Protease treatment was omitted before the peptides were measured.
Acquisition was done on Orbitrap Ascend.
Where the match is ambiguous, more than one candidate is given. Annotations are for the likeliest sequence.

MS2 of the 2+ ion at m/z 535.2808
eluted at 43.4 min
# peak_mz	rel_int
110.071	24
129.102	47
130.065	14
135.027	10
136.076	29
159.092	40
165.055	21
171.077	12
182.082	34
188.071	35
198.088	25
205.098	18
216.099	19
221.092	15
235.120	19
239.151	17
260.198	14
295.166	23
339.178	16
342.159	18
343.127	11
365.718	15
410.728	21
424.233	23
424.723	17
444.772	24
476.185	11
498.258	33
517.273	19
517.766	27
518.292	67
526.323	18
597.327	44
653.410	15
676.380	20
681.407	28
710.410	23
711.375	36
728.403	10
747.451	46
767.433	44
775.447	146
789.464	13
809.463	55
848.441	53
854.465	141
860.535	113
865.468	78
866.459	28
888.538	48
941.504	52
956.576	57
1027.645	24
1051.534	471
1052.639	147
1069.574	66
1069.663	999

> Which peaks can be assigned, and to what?
205.098 → y1
342.159 → y2
498.258 → y3
597.327 → y4
710.410 → y5
767.433 → y6
854.465 → y7
941.504 → y8
216.099 → b2
728.403 → b7
865.468 → b8
198.088 → b2-18
343.127 → b4-17
711.375 → b7-17
848.441 → b8-17
424.233 → b8-18^2
424.723 → b8-17^2
110.071 → imm H
159.092 → imm W

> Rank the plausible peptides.
QSSGLVRHW
P(correct): 99%